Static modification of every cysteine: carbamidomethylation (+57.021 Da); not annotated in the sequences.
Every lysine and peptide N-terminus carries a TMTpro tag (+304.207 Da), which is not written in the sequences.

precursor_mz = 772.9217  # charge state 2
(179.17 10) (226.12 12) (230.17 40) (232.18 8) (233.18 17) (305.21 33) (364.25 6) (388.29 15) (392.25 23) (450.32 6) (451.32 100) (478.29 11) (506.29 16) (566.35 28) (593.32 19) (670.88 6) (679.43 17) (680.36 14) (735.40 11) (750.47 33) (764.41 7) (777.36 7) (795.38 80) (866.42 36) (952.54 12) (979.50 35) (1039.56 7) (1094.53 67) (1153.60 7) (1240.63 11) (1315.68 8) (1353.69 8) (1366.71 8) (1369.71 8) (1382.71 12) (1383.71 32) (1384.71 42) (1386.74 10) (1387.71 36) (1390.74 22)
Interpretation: SNSSDALDK
Probability correct: 99%
Modified residues: only the fixed ones; Elemental formula: C52[13C]14H111N13[15N]4O24; Calculated monoisotopic mass: 1543.8339 Da
Fragment assignments:
(179.17 10)(none) (226.12 12)(none) (230.17 40)(none) (232.18 8)(none) (233.18 17)(none) (305.21 33)(whole tag) (364.25 6)(a1) (388.29 15)(none) (392.25 23)(b1) (450.32 6)(none) (451.32 100)(y1) (478.29 11)(a2) (506.29 16)(b2) (566.35 28)(y2) (593.32 19)(b3) (670.88 6)(none) (679.43 17)(y3) (680.36 14)(b4) (735.40 11)(none) (750.47 33)(y4) (764.41 7)(precursor-NH3++) (777.36 7)(b5-H2O) (795.38 80)(b5) (866.42 36)(b6) (952.54 12)(y6) (979.50 35)(b7) (1039.56 7)(y7) (1094.53 67)(b8) (1153.60 7)(y8) (1240.63 11)(none) (1315.68 8)(none) (1353.69 8)(none) (1366.71 8)(none) (1369.71 8)(none) (1382.71 12)(none) (1383.71 32)(none) (1384.71 42)(none) (1386.74 10)(none) (1387.71 36)(none) (1390.74 22)(none)

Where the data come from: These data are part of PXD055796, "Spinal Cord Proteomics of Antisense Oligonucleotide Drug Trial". This one is from Homo sapiens. Sample details: run type: fraction series; material: spinal cord tissue; extract: high-pH reversed-phase peptide fraction; fraction: 56. The digest was prepared with trypsin. Data were collected with HCD fragmentation on Orbitrap Astral.